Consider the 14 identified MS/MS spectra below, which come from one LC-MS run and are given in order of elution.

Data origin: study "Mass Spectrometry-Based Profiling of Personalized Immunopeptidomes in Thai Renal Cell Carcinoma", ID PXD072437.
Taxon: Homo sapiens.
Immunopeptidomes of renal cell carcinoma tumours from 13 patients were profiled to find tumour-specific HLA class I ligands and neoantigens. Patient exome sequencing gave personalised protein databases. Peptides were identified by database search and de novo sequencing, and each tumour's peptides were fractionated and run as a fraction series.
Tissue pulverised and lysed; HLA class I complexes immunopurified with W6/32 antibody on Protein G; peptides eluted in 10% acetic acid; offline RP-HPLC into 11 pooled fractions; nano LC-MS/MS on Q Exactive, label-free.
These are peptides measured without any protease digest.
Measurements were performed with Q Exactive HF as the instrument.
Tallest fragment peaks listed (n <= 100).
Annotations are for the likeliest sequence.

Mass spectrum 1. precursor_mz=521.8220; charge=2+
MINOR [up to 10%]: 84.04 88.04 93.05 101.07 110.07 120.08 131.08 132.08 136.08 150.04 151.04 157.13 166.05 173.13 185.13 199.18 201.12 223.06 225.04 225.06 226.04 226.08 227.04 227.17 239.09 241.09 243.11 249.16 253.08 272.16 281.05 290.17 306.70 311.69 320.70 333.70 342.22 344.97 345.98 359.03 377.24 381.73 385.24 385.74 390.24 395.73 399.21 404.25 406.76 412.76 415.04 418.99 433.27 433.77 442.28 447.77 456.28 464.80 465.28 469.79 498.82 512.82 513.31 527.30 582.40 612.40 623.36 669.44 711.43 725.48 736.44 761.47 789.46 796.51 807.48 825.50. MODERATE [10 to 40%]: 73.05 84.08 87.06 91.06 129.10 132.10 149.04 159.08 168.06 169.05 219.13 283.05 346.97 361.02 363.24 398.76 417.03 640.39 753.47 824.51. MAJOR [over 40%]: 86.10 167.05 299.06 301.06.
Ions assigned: 132.10 -> y1 +L | 219.13 -> y2 +S | 290.17 -> y3 +A | 464.80 -> y8^2 | 243.11 -> b2 +NQ | 399.21 -> b3 +R | 527.30 -> b4 +K | 640.39 -> b5 +L | 320.70 -> b5^2 | 753.47 -> b6 +L | 377.24 -> b6^2 | 824.51 -> b7 +A | 412.76 -> b7^2 | 456.28 -> b8^2 +S | 201.12 -> y2-H2O | 272.16 -> y3-H2O | 385.24 -> y4-H2O | 226.08 -> b2-NH3 | 623.36 -> b5-NH3 | 311.69 -> b5-H2O^2 | 736.44 -> b6-NH3 | 807.48 -> b7-NH3 | 404.25 -> b7-NH3^2 | 87.06 -> a1 | 612.40 -> a5 | 725.48 -> a6 | 796.51 -> a7 | 512.82 -> prec-H2O^2 | 84.04 -> immonium Q-NH3 | 84.08 -> immonium K-NH3 | 86.10 -> immonium L/I | 101.07 -> immonium Q | 825.50 -> b7 isotope
Top candidate: NQRKLLASL (secure)

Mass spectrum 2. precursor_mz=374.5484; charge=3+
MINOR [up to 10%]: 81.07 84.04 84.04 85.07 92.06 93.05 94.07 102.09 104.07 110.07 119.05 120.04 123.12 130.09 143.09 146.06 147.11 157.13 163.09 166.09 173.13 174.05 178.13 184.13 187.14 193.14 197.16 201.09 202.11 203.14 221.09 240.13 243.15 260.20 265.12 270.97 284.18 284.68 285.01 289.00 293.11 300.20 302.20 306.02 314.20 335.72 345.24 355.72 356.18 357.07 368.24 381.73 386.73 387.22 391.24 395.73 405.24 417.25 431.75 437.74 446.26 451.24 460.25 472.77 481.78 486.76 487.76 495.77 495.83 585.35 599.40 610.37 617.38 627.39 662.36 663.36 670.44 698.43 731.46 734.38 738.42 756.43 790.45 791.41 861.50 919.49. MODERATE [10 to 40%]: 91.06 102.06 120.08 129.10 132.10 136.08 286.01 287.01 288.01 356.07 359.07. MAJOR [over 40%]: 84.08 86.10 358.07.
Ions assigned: 132.10 -> y1 +L | 203.14 -> y2 +A | 627.39 -> b5 | 314.20 -> b5^2 | 790.45 -> b6 +Y | 395.73 -> b6^2 | 919.49 -> b7 +E | 460.25 -> b7^2 | 495.77 -> b8^2 +A | 240.13 -> b2-NH3 | 120.08 -> b2-H2O^2 | 610.37 -> b5-NH3 | 386.73 -> b6-H2O^2 | 387.22 -> b6-NH3^2 | 451.24 -> b7-H2O^2 | 486.76 -> b8-H2O^2 | 599.40 -> a5 | 84.04 -> immonium E-H2O | 84.08 -> immonium K-NH3 | 86.10 -> immonium L/I | 102.06 -> immonium E | 136.08 -> immonium Y
Top candidate: KQRTLYEAL (probable)

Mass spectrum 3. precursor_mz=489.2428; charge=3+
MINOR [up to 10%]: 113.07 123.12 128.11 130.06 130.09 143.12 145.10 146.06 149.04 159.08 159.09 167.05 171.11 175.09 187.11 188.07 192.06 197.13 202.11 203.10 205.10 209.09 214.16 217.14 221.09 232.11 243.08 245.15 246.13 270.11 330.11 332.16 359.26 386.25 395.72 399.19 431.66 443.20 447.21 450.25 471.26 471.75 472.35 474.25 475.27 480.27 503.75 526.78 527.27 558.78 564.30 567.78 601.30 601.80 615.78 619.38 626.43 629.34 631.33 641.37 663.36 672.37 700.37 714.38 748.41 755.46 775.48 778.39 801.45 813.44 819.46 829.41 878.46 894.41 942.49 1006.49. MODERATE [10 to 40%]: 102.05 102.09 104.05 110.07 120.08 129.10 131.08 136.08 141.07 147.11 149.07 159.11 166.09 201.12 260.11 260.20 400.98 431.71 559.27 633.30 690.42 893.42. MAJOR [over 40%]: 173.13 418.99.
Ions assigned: 147.11 -> y1 +K | 450.25 -> y3 +M(ox)R | 663.36 -> y5 +NV | 778.39 -> y6 +D | 893.42 -> y7 +D | 447.21 -> y7^2 | 1006.49 -> y8 +I | 503.75 -> y8^2 | 567.78 -> y9^2 +Q | 633.30 -> y10^2 +M | 201.12 -> b2 +SL | 332.16 -> b3 +M | 129.10 -> y1-H2O | 130.09 -> y1-NH3 | 386.25 -> y3-CH4SO | 829.41 -> y7-CH4SO | 942.49 -> y8-CH4SO | 471.75 -> y8-CH4SO^2 | 558.78 -> y9-H2O^2 | 559.27 -> y9-NH3^2 | 601.30 -> y10-CH4SO^2 | 443.20 -> b4-NH3 | 173.13 -> a2 | 104.05 -> immonium M | 601.80 -> y10-CH4SO^2 isotope
Top candidate: SLMQIDDNVM(ox)RK (secure)

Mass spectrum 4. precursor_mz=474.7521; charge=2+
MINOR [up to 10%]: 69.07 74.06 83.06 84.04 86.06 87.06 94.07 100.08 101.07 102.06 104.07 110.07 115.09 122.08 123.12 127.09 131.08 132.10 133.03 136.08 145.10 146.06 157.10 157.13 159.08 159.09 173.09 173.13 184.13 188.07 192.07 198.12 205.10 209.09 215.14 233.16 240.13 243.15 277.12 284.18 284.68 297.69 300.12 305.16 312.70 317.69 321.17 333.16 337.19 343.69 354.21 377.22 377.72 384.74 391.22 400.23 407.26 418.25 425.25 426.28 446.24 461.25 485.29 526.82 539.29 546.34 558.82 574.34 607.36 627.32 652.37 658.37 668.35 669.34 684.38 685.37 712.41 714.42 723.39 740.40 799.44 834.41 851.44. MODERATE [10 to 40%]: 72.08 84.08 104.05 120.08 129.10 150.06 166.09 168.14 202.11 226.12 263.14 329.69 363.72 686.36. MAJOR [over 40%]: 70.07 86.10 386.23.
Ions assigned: 150.06 -> y1 +M | 263.14 -> y2 +L | 723.39 -> y7 | 851.44 -> y8 +Q | 226.12 -> b2 +PQ | 354.21 -> b3 +K | 425.25 -> b4 +A | 539.29 -> b6 +GG | 686.36 -> b7 +F | 343.69 -> b7^2 | 799.44 -> b8 +L | 400.23 -> b8^2 | 834.41 -> y8-NH3 | 209.09 -> b2-NH3 | 337.19 -> b3-NH3 | 668.35 -> b7-H2O | 669.34 -> b7-NH3 | 391.22 -> b8-H2O^2 | 198.12 -> a2 | 658.37 -> a7 | 205.10 -> GF internal | 333.16 -> AGGF internal | 70.07 -> immonium P | 84.04 -> immonium Q-NH3 | 84.08 -> immonium K-NH3 | 86.10 -> immonium L/I | 101.07 -> immonium Q | 104.05 -> immonium M | 120.08 -> immonium F
Top candidate: PQKAGGFLM (secure)

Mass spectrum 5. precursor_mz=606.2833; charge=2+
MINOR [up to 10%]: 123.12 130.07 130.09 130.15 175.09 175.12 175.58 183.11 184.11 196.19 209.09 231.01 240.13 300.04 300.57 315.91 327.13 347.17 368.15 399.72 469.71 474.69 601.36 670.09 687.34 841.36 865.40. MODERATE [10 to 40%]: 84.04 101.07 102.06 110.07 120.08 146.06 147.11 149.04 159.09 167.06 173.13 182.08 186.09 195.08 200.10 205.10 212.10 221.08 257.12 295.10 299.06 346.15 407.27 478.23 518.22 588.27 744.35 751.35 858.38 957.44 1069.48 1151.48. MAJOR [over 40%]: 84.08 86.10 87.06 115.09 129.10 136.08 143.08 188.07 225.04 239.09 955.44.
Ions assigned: 205.10 -> y1 +W | 368.15 -> y2 +Y | 744.35 -> y5 +GRY | 858.38 -> y6 +N | 955.44 -> y7 +P | 478.23 -> y7^2 | 1069.48 -> y8 +N | 143.08 -> b2 +AA | 257.12 -> b3 +N | 841.36 -> y6-NH3 | 469.71 -> y7-NH3^2 | 115.09 -> a2 | 751.35 -> PNGRYY internal | 87.06 -> immonium N | 136.08 -> immonium Y | 159.09 -> immonium W
Top candidate: AANPNGRYYW (secure)

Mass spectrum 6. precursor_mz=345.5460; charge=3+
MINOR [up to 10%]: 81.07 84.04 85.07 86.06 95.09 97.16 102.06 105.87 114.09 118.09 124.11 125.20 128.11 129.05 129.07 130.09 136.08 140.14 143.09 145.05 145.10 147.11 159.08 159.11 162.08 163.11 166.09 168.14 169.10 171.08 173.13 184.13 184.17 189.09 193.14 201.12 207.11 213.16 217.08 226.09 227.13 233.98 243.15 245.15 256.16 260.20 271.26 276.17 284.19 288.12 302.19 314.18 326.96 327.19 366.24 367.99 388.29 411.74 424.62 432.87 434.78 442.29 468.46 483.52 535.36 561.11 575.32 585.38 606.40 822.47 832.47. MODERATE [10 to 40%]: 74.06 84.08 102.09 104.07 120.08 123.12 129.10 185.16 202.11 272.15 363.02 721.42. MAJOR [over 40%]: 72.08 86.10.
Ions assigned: 147.11 -> y1 +K | 74.06 -> y1^2 | 260.20 -> y2 +L | 388.29 -> y3 +K | 535.36 -> y4 +F | 606.40 -> y5 +A | 721.42 -> y6 +D | 822.47 -> y7 +T | 411.74 -> y7^2 | 213.16 -> b2 +LV | 129.10 -> y1-H2O | 130.09 -> y1-NH3 | 185.16 -> a2 | 173.13 -> VT-CO internal | 189.09 -> TD-CO internal | 201.12 -> VT internal | 217.08 -> TD internal | 276.17 -> FK internal | 288.12 -> TDA internal | 72.08 -> immonium V | 84.08 -> immonium K-NH3 | 86.10 -> immonium L/I | 120.08 -> immonium F
Top candidate: LVTDAFKLK (secure)

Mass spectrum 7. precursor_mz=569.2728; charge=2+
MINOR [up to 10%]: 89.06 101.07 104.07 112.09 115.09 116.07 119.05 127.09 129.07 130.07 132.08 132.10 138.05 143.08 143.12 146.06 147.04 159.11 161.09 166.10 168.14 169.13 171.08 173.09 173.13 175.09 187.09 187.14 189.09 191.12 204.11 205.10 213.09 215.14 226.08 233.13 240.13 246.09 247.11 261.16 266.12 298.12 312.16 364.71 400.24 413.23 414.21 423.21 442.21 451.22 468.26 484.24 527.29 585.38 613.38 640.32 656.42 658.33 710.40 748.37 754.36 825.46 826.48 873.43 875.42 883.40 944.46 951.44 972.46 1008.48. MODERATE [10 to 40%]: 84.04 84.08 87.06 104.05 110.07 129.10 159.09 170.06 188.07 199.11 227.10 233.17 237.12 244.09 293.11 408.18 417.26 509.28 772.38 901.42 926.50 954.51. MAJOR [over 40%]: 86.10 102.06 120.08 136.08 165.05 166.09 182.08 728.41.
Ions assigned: 166.09 -> y1 +F | 237.12 -> y2 +A | 1008.48 -> y8 | 414.21 -> b3 +EQR | 527.29 -> b4 +L | 658.33 -> b5 +M | 772.38 -> b6 +N | 901.42 -> b7 +E | 972.46 -> b8 +A | 509.28 -> b4-H2O | 640.32 -> b5-H2O | 754.36 -> b6-H2O | 883.40 -> b7-H2O | 442.21 -> b7-H2O^2 | 102.06 -> a1 | 873.43 -> a7 | 944.46 -> a8 | 84.04 -> immonium E-H2O | 86.10 -> immonium L/I | 87.06 -> immonium N | 101.07 -> immonium Q | 104.05 -> immonium M | 112.09 -> immonium R-NH3 | 120.08 -> immonium F
Top candidate: EQRLMNEAF (secure)

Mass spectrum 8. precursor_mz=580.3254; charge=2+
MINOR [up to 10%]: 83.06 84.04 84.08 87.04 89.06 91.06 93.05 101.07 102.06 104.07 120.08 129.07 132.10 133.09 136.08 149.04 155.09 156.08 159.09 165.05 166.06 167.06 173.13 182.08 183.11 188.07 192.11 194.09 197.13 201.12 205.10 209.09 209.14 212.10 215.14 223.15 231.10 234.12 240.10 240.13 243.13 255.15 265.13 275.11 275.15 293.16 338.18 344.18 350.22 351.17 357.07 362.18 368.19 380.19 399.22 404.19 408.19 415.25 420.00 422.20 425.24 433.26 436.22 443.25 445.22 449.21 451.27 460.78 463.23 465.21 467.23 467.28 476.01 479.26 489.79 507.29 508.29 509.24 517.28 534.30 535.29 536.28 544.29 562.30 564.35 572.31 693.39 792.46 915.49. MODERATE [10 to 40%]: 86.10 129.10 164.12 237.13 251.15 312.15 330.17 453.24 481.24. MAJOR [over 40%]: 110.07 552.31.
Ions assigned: 182.08 -> y1 +Y | 338.18 -> y2 +R | 451.27 -> y3 +L | 564.35 -> y4 +L | 693.39 -> y5 +E | 792.46 -> y6 +V | 460.78 -> y7^2 +K | 240.10 -> b2 +(pyro)-QQ | 368.19 -> b3 +K | 489.79 -> b8^2 | 433.26 -> y3-H2O | 351.17 -> b3-NH3 | 84.04 -> a1 | 212.10 -> a2 | 84.08 -> immonium K-NH3 | 86.10 -> immonium L/I | 101.07 -> immonium Q | 102.06 -> immonium E | 136.08 -> immonium Y
Top candidate: (pyro)-QQKVELLRY (probable)

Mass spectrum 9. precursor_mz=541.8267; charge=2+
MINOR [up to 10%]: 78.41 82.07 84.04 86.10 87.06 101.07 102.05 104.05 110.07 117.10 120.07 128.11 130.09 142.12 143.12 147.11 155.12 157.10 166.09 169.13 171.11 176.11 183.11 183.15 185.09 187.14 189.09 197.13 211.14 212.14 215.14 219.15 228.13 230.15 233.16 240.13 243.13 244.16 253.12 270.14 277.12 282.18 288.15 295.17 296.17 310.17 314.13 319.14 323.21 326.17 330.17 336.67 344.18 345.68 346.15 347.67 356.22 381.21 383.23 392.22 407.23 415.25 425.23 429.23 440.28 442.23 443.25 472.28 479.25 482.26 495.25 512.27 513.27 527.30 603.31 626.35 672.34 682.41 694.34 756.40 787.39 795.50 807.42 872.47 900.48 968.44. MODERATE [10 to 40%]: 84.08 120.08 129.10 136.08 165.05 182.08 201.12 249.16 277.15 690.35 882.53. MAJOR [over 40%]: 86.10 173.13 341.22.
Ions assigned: 147.11 -> y1 +K | 244.16 -> y2 +P | 341.22 -> y3 +P | 440.28 -> y4 +V | 682.41 -> y6 +EI | 795.50 -> y7 +L | 882.53 -> y8 +S | 201.12 -> b2 +TV | 288.15 -> b3 +S | 129.10 -> y1-H2O | 130.09 -> y1-NH3 | 323.21 -> y3-H2O | 183.11 -> b2-H2O | 270.14 -> b3-H2O | 383.23 -> b4-H2O | 512.27 -> b5-H2O | 173.13 -> a2 | 169.13 -> VP-CO internal | 197.13 -> VP internal | 215.14 -> LE-CO internal | 243.13 -> LE internal | 330.17 -> SLE internal | 356.22 -> LEI internal | 429.23 -> VSLE internal | 443.25 -> SLEI internal | 84.04 -> immonium E-H2O | 84.08 -> immonium K-NH3 | 86.10 -> immonium L/I | 102.05 -> immonium E
Top candidate: TVSLEIVPPK (secure)

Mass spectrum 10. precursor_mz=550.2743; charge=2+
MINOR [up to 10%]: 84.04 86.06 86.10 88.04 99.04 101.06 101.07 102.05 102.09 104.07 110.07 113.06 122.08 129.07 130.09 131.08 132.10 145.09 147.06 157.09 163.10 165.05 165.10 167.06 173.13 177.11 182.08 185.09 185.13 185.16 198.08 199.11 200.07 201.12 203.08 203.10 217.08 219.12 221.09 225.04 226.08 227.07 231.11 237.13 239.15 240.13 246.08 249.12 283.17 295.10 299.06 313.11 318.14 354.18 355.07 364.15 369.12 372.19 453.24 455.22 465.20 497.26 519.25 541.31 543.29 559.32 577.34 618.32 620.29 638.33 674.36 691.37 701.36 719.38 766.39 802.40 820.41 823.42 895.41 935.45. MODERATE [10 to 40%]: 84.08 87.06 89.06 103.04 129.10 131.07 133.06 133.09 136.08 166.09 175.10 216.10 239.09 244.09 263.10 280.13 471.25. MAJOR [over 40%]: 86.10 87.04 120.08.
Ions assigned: 166.09 -> y1 +F | 280.13 -> y2 +N | 244.09 -> b2 +DQ | 372.19 -> b3 +K | 471.25 -> b4 +V | 618.32 -> b5 +F | 719.38 -> b6 +T | 820.41 -> b7 +T | 263.10 -> y2-NH3 | 364.15 -> y3-NH3 | 465.20 -> y4-NH3 | 226.08 -> b2-H2O | 227.07 -> b2-NH3 | 354.18 -> b3-H2O | 453.24 -> b4-H2O | 701.36 -> b6-H2O | 802.40 -> b7-H2O | 88.04 -> a1 | 216.10 -> a2 | 691.37 -> a6 | 84.04 -> immonium Q-NH3 | 84.08 -> immonium K-NH3 | 87.06 -> immonium N | 101.07 -> immonium Q | 120.08 -> immonium F
Top candidate: DQKVFTTNF (secure)

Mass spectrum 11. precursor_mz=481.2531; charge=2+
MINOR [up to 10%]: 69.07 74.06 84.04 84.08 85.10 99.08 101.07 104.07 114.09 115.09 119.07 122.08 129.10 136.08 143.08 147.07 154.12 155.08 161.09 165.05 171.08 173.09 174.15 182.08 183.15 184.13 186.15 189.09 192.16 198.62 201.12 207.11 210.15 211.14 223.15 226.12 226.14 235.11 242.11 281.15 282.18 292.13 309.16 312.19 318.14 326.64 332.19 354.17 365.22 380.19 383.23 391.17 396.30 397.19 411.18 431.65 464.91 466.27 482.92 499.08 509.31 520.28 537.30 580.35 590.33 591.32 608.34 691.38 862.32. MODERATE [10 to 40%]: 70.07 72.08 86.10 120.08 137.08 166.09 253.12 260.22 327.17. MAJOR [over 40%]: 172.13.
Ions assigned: 166.09 -> y1 +F | 253.12 -> y2 +S | 354.17 -> y3 +T | 226.12 -> b2 +PQ | 327.17 -> b3 +T | 537.30 -> b5 +PL | 608.34 -> b6 +A | 235.11 -> y2-H2O | 309.16 -> b3-H2O | 520.28 -> b5-NH3 | 590.33 -> b6-H2O | 691.38 -> b7-H2O | 509.31 -> a5 | 580.35 -> a6 | 282.18 -> PLA internal | 312.19 -> TPL internal | 383.23 -> TPLA internal | 70.07 -> immonium P | 74.06 -> immonium T | 84.04 -> immonium Q-NH3 | 86.10 -> immonium L/I | 101.07 -> immonium Q | 120.08 -> immonium F | 591.32 -> b6-H2O isotope
Top candidate: PQTPLATSF (secure)

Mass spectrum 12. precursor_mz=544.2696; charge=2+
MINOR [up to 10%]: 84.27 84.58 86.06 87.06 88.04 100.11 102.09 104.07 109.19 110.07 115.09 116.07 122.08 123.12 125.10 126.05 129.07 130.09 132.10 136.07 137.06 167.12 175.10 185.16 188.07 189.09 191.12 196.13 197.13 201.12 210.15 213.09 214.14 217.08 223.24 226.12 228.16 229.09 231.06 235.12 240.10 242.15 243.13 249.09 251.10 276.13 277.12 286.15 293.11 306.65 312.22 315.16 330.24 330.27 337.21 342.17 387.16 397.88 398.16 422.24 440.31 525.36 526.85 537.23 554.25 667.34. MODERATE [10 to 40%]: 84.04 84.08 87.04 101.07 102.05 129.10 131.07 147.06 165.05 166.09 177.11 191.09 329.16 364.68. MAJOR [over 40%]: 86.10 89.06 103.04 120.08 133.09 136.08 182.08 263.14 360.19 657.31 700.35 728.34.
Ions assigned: 166.09 -> y1 +F | 263.14 -> y2 +P | 360.19 -> y3 +P | 240.10 -> b2 +(pyro)-QQ | 387.16 -> b3 +F | 657.31 -> b5 +RN | 329.16 -> b5^2 | 728.34 -> b6 +A | 364.68 -> b6^2 | 84.04 -> a1 | 700.35 -> a6 | 87.06 -> immonium N | 101.07 -> immonium Q | 120.08 -> immonium F
Top candidate: (pyro)-QQFRNAPPF (secure)

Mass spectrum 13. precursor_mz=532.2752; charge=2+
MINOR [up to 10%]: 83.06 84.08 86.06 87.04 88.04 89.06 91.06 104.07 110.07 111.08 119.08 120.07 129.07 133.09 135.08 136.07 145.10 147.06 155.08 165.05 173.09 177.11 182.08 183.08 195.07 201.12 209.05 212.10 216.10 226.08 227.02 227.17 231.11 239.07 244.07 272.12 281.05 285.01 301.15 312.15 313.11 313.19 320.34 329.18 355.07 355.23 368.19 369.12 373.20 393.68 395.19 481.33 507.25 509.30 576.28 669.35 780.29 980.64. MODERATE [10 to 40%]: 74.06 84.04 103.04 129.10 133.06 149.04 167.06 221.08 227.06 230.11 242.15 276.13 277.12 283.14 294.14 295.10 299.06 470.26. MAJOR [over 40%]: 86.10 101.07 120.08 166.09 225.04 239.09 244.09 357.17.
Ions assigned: 166.09 -> y1 +F | 294.14 -> y2 +Q | 395.19 -> y3 +T | 244.09 -> b2 +DQ | 357.17 -> b3 +I | 470.26 -> b4 +L | 669.35 -> b6 +QA | 276.13 -> y2-H2O | 277.12 -> y2-NH3 | 576.28 -> y5-H2O | 226.08 -> b2-H2O | 227.06 -> b2-NH3 | 88.04 -> a1 | 216.10 -> a2 | 329.18 -> a3 | 283.14 -> QAT-H2O internal | 301.15 -> QAT internal | 313.19 -> LQA internal | 355.23 -> QIL internal | 74.06 -> immonium T | 84.04 -> immonium Q-NH3 | 86.10 -> immonium L/I | 101.07 -> immonium Q | 120.08 -> immonium F
Top candidate: DQILQATQF (secure)

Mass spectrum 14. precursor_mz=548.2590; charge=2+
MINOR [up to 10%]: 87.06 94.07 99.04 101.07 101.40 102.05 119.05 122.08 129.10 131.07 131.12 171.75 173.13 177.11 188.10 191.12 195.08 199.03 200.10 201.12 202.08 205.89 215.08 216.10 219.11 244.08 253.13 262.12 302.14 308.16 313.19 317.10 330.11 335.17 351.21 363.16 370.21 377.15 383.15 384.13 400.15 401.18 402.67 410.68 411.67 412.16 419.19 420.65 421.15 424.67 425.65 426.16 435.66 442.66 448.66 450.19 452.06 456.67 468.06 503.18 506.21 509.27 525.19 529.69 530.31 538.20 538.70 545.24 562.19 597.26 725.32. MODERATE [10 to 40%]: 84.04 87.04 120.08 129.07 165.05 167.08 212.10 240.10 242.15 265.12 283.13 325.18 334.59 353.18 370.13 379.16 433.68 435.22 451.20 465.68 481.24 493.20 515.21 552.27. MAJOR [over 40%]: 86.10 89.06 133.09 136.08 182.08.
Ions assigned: 182.08 -> y1 +Y | 283.13 -> y2 +T | 240.10 -> b2 +(pyro)-QQ | 353.18 -> b3 +L | 481.24 -> b4 +Q | 552.27 -> b5 +A | 265.12 -> y2-H2O | 379.16 -> y3-H2O | 597.26 -> y5-H2O | 725.32 -> y6-H2O | 335.17 -> b3-H2O | 84.04 -> a1 | 212.10 -> a2 | 325.18 -> a3 | 313.19 -> LQA internal | 363.16 -> FNT internal | 370.21 -> QLQ internal | 86.10 -> immonium L/I | 87.06 -> immonium N | 101.07 -> immonium Q | 120.08 -> immonium F | 136.08 -> immonium Y
Top candidate: (pyro)-QQLQAFNTY (secure)